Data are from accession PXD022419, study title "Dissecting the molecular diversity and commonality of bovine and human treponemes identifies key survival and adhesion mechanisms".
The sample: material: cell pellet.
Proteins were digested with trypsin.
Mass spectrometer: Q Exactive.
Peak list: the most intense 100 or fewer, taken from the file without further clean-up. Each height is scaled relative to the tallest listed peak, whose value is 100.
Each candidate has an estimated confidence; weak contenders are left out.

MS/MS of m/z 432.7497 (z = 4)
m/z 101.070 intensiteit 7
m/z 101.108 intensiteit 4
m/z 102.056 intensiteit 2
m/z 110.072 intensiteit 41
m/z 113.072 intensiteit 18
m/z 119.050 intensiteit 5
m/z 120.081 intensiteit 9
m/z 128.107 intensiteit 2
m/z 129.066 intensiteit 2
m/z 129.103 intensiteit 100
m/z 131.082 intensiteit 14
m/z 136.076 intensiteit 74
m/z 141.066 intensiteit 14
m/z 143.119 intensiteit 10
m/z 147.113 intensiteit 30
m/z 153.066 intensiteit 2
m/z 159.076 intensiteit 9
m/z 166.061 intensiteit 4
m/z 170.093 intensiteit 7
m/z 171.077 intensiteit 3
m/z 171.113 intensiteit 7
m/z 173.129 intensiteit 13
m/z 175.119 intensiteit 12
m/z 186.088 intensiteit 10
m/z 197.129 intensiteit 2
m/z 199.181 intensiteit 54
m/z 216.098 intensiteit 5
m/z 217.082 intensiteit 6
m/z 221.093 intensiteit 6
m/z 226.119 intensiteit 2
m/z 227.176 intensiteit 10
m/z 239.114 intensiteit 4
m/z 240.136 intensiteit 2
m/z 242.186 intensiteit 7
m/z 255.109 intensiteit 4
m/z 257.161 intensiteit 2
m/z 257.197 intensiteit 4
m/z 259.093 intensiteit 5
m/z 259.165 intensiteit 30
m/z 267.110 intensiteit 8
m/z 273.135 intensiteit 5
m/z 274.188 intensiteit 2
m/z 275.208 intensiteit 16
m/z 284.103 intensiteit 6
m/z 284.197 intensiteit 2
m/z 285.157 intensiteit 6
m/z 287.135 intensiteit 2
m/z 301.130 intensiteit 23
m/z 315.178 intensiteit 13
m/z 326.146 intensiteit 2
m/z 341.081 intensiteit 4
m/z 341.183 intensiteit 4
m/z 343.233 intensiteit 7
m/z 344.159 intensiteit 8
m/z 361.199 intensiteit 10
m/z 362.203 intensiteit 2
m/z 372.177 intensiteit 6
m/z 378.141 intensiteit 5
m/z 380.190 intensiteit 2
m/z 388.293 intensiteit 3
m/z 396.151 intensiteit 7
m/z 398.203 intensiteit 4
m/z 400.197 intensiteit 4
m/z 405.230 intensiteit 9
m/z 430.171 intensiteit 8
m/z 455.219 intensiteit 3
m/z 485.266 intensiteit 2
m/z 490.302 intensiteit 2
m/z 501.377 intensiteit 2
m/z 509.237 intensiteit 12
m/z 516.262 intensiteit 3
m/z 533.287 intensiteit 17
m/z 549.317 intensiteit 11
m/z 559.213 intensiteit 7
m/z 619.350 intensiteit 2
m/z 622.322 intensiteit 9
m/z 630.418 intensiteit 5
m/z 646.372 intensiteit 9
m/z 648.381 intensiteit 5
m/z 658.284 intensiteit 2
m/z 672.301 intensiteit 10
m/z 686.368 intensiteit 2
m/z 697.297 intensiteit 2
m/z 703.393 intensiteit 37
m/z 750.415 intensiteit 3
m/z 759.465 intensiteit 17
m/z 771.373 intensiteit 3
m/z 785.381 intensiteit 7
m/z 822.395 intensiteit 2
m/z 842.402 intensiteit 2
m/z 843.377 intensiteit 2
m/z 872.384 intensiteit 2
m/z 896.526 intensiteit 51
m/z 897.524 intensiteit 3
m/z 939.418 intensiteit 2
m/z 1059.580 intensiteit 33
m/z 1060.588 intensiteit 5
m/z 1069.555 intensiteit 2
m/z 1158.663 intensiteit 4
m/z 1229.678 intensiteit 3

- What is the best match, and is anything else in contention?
  IIGTNAVYHEELLKK (prob. 99%)

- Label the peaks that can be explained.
  147.11 (y1); 275.21 (y2); 388.29 (y3); 501.38 (y4); 630.42 (y5); 759.47 (y6); 896.53 (y7); 1059.58 (y8); 1158.66 (y9); 1229.68 (y10); 227.18 (b2); 284.20 (b3); 485.27 (b9++); 129.10 (y1-H2O); 257.20 (y2-H2O); 199.18 (a2); 285.16 (NAV internal); 287.14 (TNA internal); 344.16 (GTNA internal); 372.18 (EEL internal); 378.14 (HEE-H2O internal); 396.15 (HEE internal); 400.20 (VYH internal); 430.17 (YHE internal); 509.24 (HEEL internal); 559.21 (YHEE internal); 101.11 (immonium K); 102.06 (immonium E); 110.07 (immonium H); 136.08 (immonium Y); 897.52 (y7 M+1); 1060.59 (y8 M+1)

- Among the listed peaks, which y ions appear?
  y1, y2, y3, y4, y5, y6, y7, y8, y9 and y10.

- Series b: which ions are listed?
  b2, b3 and b9.